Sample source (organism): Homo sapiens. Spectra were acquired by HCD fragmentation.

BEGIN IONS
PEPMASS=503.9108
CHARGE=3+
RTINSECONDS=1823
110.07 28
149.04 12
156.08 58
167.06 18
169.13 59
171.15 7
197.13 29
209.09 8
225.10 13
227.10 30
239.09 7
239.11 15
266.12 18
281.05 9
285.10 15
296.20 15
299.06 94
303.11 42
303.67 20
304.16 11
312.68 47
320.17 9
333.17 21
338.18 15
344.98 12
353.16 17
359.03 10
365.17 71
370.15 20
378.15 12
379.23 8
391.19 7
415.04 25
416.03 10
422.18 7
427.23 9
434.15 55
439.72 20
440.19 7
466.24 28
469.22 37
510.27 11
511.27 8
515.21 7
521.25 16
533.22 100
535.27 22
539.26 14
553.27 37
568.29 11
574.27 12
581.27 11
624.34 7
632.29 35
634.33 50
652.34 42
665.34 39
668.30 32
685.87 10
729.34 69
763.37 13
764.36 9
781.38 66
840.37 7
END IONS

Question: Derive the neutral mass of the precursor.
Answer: 1508.711 Da, i.e. (m/z − 1.00728) × 3.

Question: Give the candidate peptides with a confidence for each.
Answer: ISHQSVEPVVMM[Oxidation]H (prob. 99%)

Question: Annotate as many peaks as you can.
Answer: 110.07 Imm-H, 156.08 y1, 169.13 int. PV-28, 197.13 int. PV, 209.09 int. EP-18, 225.10 int. SH, 227.10 int. EP, 239.11 y2-64, 266.12 int. HQ, 285.10 y2-18, 296.20 int. PVV, 303.11 y2, 320.17 b3-18, 333.17 y6-64^2, 338.18 b3, 353.16 int. SHQ, 365.17 y6^2, 370.15 y3-64, 378.15 int. VMM[Oxidation], 391.19 b7^2, 427.23 int. PVVM, 434.15 y3, 439.72 b8^2, 440.19 int. SHQS, 466.24 b4, 469.22 y4-64, 515.21 y4-18, 533.22 y4, 553.27 b5, 568.29 y5-64, 574.27 int. PVVMM[Oxidation], 624.34 a6, 632.29 y5, 634.33 b6-18, 652.34 b6, 665.34 y6-64, 729.34 y6, 763.37 b7-18, 764.36 b7-17, 781.38 b7, 840.37 y7-18

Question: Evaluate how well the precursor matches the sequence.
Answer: The computed m/z is 503.9111; the error is therefore -0.7 ppm.

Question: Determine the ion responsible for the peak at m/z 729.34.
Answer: m/z 729.34: y6, the last 6 residues (PVVMMH), charge 1+.